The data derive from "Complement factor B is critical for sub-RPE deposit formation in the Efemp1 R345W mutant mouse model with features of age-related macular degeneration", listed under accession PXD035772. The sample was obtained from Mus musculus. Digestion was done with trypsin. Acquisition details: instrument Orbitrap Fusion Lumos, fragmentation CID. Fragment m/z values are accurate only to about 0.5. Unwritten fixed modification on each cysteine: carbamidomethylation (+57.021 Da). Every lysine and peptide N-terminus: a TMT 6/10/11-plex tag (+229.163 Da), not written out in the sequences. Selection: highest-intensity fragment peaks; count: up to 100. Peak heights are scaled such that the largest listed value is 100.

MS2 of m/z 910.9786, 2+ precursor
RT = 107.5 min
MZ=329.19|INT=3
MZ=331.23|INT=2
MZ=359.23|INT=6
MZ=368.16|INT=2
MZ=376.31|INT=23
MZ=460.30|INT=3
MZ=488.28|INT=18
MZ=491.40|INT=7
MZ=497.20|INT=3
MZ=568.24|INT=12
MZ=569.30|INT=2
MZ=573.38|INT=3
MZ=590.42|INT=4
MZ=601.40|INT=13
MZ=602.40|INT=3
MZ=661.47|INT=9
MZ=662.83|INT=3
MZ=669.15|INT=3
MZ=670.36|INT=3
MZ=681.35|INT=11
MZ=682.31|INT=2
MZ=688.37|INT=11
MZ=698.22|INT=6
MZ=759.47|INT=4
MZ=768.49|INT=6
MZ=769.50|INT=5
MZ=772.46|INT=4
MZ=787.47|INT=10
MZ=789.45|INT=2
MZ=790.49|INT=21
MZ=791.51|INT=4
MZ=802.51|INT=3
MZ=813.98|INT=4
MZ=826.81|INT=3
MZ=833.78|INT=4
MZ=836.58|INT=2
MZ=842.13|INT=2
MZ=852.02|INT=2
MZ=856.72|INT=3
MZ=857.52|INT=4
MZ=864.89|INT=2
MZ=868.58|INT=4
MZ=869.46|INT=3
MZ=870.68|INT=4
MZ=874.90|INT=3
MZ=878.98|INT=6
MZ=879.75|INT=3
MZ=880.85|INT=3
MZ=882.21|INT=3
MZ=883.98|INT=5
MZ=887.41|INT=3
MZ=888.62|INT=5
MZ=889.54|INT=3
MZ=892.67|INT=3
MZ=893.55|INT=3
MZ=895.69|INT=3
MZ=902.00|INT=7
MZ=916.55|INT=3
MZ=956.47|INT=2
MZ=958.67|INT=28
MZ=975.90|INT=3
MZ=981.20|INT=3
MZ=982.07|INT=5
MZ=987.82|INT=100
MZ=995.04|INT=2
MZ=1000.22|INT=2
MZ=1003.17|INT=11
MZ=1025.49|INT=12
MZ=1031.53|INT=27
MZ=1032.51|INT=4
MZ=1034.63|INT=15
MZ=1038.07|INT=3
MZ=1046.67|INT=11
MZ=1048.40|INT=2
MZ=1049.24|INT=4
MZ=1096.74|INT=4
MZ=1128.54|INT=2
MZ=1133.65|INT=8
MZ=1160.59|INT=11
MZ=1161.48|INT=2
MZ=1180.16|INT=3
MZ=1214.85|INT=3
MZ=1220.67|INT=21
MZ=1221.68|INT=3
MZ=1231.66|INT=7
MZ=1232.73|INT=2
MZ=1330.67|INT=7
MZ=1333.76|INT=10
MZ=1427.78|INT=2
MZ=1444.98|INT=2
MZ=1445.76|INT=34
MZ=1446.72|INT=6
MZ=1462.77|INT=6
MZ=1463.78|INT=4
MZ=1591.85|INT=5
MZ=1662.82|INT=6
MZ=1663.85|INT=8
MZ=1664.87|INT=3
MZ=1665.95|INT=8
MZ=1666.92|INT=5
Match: EEISVEDEAVDK
Reliability: high, 99%
Elemental formula: C72[13C]8H131N15[15N]2O30 | Precursor error: -1.7 ppm | Backbone bonds with an ion: 11 of 11 | Source protein: Neutral alpha-glucosidase C (Ganc, Q8BVW0) | Protein positions: 7-18 | Organism: Mus musculus | Neutral mass: 1819.943 Da | Order not shown by the fragments: none
Peak labels:
ion	m/z
a1	331.23
b1	359.23
y1	376.31
a2	460.30
b2	488.28
y2	491.40
y3	590.42
b3	601.40
b3 M+1	602.40
y4	661.47
b4-H2O	670.36
b4	688.37
a5	759.47
y5-H2O	772.46
b5	787.47
y5	790.49
y5 M+1	791.51
b6	916.55
b7	1031.53
b7 M+1	1032.51
y7	1034.63
y8	1133.65
b8	1160.59
b8 M+1	1161.48
y9	1220.67
y9 M+1	1221.68
b9	1231.66
b9 M+1	1232.73
b10	1330.67
y10	1333.76
b11-H2O	1427.78
b11	1445.76
b11 M+1	1446.72
y11	1462.77
y11 M+1	1463.78